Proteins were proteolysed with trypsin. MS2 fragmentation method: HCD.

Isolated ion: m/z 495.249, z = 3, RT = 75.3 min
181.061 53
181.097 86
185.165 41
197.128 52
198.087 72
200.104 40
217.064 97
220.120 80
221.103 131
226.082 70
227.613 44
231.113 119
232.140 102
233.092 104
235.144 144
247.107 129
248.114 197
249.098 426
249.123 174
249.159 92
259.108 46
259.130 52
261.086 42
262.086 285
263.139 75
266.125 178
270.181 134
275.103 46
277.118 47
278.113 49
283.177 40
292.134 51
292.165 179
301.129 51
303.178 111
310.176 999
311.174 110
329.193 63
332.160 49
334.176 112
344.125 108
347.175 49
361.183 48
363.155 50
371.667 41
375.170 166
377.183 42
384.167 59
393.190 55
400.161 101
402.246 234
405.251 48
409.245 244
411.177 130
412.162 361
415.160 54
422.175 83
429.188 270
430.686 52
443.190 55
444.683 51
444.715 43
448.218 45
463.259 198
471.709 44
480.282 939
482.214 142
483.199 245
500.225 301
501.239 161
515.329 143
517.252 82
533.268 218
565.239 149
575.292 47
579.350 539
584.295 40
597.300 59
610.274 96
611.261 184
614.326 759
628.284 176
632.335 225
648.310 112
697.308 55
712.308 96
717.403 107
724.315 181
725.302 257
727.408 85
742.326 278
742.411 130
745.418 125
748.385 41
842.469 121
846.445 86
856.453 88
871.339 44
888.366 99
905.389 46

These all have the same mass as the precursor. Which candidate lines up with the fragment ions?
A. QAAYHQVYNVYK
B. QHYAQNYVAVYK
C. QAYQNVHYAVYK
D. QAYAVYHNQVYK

Selected: B, QHYAQNYVAVYK. b and y ion matches: 3 for A, 13 for B, 4 for C and 4 for D.

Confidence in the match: secure, 99%
Labelled peaks:
200.104 → int(AQ)
235.144 → int(YV-CO)
248.114 → b2-H2O
249.098 → b2-NH3
263.139 → int(YV)
266.125 → b2
270.181 → int(VAV)
278.113 → int(NY)
292.165 → y2-H2O
301.129 → int(HY)
310.176 → y2
334.176 → int(YVA)
363.155 → b6-NH3^2
371.667 → b6^2
377.183 → int(NYV)
409.245 → y3
411.177 → b3-H2O
412.162 → b3-NH3
429.188 → b3
444.683 → b7-NH3^2
448.218 → int(NYVA)
463.259 → y4-NH3
480.282 → y4
482.214 → b4-H2O
483.199 → b4-NH3
500.225 → b4
579.350 → y5
610.274 → b5-H2O
611.261 → b5-NH3
628.284 → b5
724.315 → b6-H2O
725.302 → b6-NH3
742.326 → b6
742.411 → y6
856.453 → y7
888.366 → b7-NH3
905.389 → b7